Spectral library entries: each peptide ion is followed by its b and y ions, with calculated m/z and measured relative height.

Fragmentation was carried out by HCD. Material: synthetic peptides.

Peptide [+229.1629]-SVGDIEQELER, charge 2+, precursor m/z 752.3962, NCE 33
175.12 76 y1+
304.16 6 y2+
317.20 41 b1+
416.27 25 b2+
417.25 30 y3+
473.29 8 b3+
544.76 3 y9++
546.29 5 y4+
588.32 100 b4+
674.35 30 y5+
701.40 33 b5+
803.39 8 y6+
830.45 40 b6+
916.47 63 y7+
958.50 14 b7+
1031.50 4 y8+
1087.55 30 b8+
1088.52 32 y9+
1187.59 17 y10+
1200.63 11 b9+
1329.67 19 b10+

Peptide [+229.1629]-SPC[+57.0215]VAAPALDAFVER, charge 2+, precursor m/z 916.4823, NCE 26
175.12 27 y1+
304.16 3 y2+
317.20 100 b1+
574.29 8 b3+
621.34 90 y5+
673.35 21 b4+
736.36 5 y6+
744.39 27 b5+
758.38 33 y14++
815.43 56 b6+
849.45 4 y7+
920.48 3 y8+
983.52 5 b8+
1017.54 58 y9+
1088.57 24 y10+
1096.60 5 b9+
1159.61 26 y11+
1211.63 61 b10+
1258.68 10 y12+
1282.67 4 b11+
1418.71 3 y13+
1515.76 70 y14+
1528.80 4 b13+

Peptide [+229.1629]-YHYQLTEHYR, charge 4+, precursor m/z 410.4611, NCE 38
175.12 62 y1+
238.12 54 y3++
265.65 31 b2++
302.65 3 y4++
338.18 100 y2+
347.18 18 b3++
353.17 12 y5++
393.23 97 b1+
409.71 3 y6++
411.21 68 b4++
416.20 1 y9+++
467.75 4 b5++
475.24 41 y3+
530.29 64 b2+
604.28 15 y4+
693.36 16 b3+
705.33 22 y5+
818.42 10 y6+
821.41 4 b4+
946.47 2 y7+

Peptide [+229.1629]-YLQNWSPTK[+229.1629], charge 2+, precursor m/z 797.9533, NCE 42
376.28 44 y1+
393.23 100 b1+
477.32 12 y2+
506.32 39 b2+
574.38 62 y3+
634.38 29 b3+
661.41 28 y4+
748.42 29 b4+
847.49 6 y5+
934.50 6 b5+
961.53 3 y6+
1021.53 4 b6+
1089.59 1 y7+
1202.67 1 y8+

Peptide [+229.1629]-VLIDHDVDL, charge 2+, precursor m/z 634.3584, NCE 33
247.13 3 y2+
329.24 2 b1+
404.25 11 b5++
442.32 3 b2+
461.76 100 b6++
511.30 16 b7++
555.41 4 b3+
568.81 44 b8++
598.28 1 y5+
670.43 16 b4+
807.49 2 b5+
922.52 3 b6+

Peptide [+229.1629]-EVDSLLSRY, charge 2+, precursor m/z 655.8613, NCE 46
182.08 4 y1+
338.18 5 y2+
359.21 40 b1+
425.21 5 y3+
458.28 15 b2+
538.30 3 y4+
565.32 3 b8++
573.31 100 b3+
651.38 3 y5+
660.34 100 b4+
738.41 37 y6+
773.42 31 b5+
853.44 4 y7+
886.51 6 b6+
952.51 6 y8+

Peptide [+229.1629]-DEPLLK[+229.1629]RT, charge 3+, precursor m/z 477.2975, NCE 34
120.07 3 y1+
276.17 2 y2+
317.22 1 y3++
345.20 35 b1+
373.76 2 y4++
474.24 81 b2+
478.83 100 y6++
543.35 46 y7++
571.29 10 b3+
577.86 21 b6++
684.38 17 b4+
797.46 2 b5+

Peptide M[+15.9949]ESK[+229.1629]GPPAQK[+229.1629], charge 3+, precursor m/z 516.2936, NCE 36
277.09 9 b2+
336.72 11 y4++
361.19 3 b4++
364.12 2 b3+
376.28 31 y1+
385.24 40 y5++
389.70 10 b5++
413.75 2 y6++
438.23 4 b6++
504.33 40 y2+
522.27 2 b8++
575.37 29 y3+
592.38 17 y7++
635.90 26 y8++
672.42 100 y4+
700.42 6 y9++
721.38 5 b4+
769.48 12 y5+
778.40 12 b5+
826.50 11 y6+

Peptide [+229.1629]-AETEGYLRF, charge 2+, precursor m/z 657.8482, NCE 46
166.09 11 y1+
301.21 20 b1+
322.19 8 y2+
430.25 40 b2+
531.30 26 b3+
655.36 21 y5+
660.34 48 b4+
717.36 100 b5+
784.40 7 y6+
880.42 22 b6+
885.45 10 y7+
1014.49 7 y8+

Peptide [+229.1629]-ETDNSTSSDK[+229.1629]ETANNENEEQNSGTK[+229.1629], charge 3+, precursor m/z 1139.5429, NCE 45
359.21 56 b1+
376.28 56 y1+
460.26 18 b2+
477.32 25 y2+
534.34 37 y3+
575.29 100 b3+
621.38 43 y4+
689.33 30 b4+
735.42 30 y5+
762.38 6 b10++
776.36 21 b5+
826.90 11 b11++
863.48 18 y6+
877.41 19 b6+
947.43 4 y15++
964.44 12 b7+
969.97 4 b14++
992.52 12 y7+
1051.47 4 b8+
1121.56 6 y8+
1166.50 40 b9+
1235.61 6 y9+
1364.65 5 y10+

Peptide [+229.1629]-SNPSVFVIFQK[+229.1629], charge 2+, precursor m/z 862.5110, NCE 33
317.20 49 b1+
376.28 87 y1+
431.25 100 b2+
504.33 46 y2+
615.33 25 b4+
651.40 76 y3+
714.40 62 b5+
764.49 65 y4+
861.47 62 b6+
960.54 54 b7+
1010.62 54 y6+
1073.62 23 b8+
1293.78 59 y9+